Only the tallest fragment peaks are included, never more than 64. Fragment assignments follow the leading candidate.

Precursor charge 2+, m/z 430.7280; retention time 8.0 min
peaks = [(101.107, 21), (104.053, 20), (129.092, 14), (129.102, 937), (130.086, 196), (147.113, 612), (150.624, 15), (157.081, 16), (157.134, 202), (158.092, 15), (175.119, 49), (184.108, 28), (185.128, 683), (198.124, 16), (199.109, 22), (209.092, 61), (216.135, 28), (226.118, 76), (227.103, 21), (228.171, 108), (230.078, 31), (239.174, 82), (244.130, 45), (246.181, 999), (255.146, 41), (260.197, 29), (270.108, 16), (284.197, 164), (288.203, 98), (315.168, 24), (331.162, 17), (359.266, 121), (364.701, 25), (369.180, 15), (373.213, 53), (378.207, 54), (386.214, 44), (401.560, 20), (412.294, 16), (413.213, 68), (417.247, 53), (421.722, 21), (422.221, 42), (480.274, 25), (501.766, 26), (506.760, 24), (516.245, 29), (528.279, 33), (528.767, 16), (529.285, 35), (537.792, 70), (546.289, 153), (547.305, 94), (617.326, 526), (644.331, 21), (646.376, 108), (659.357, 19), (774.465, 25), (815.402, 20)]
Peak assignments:
175.119 → y1
288.203 → y2
417.247 → y3
546.289 → y4
617.326 → y5
373.213 → y6²⁺
244.130 → b2
315.168 → b3
158.092 → y1-NH3
528.279 → y4-H2O
364.701 → y6-NH3²⁺
226.118 → b2-H2O
227.103 → b2-NH3
216.135 → a2
421.722 → precursor-H2O²⁺
101.107 → immonium K
Best match: DKAEELR
Match confidence: weak, 50%
Competing matches: DKAEEIR (weak, 50%)
These differ only by I and L, which have the same mass.

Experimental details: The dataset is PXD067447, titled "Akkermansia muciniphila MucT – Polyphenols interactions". Source species: Akkermansia muciniphila ATCC BAA-835. Conditions of this sample: strain: MucT (ATCC BAA-835); material: cells; medium: basal medium; treatment: vehicle control; time: 21 h. Digestion enzyme: trypsin. Instrument used: Orbitrap Exploris 480. Fragmentation used: HCD.